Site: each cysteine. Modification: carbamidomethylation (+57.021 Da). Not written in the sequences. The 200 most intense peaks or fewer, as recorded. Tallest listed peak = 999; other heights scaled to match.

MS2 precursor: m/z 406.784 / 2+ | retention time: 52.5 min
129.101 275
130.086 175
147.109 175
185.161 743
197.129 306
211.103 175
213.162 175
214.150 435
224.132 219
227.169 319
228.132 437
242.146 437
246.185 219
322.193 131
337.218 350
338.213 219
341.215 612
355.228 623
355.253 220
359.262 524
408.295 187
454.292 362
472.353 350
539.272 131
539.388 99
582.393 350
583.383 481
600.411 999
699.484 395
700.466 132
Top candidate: LVQLLVK
Assignment confidence: 99%
Lower-ranked matches: none close
Modifications: none
Molecular formula: C39H73N9O9
Bond coverage: 5 of 6
Precursor neutral mass: 811.553 Da
Interpreted peaks: 246.19 [y2], 359.26 [y3], 472.35 [y4], 600.41 [y5], 699.48 [y6], 213.16 [b2], 341.22 [b3], 130.09 [y1-NH3], 583.38 [y5-NH3], 185.16 [a2]

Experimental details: Proteins were subjected to digestion with trypsin.